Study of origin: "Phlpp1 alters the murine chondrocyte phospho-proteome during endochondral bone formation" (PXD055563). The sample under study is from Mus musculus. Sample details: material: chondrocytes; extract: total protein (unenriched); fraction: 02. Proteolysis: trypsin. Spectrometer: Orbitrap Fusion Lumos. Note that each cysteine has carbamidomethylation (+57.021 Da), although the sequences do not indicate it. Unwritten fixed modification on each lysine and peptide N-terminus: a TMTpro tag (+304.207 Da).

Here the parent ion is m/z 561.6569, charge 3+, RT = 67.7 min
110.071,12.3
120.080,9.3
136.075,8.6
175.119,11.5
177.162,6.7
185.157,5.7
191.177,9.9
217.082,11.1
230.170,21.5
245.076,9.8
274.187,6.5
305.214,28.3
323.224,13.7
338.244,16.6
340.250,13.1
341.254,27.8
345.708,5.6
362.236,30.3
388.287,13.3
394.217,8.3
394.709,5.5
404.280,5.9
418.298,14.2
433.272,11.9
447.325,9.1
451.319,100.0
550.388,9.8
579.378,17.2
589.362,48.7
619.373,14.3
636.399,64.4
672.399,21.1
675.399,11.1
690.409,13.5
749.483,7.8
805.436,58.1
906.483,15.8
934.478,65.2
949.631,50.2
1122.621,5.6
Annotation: y1 451.319; y2 579.378; y3 636.399; y4 749.483; b1 362.236; b3 589.362; b4 690.409; b5 805.436; b6 934.478; y3-NH3 619.373; b4-H2O 672.399; a2 447.325; a6 906.483; internal TD 217.082; internal DE 245.076; whole tag 305.214
Possible identities: {"GLNTDELGQK": 0.99}
Mods: only the fixed ones
Chemical formula: C60[13C]14H125N15[15N]4O24
Calculated mass: 1681.9496 Da
Precursor error: -0.4 ppm
Explained intensity: 63%
Bond coverage: 8 of 9
Protein match: Spartin (Spart, Q8R1X6)
Position in protein: 30-39
Neutral mass: 1681.949 Da
Order taken from the database: L2-N3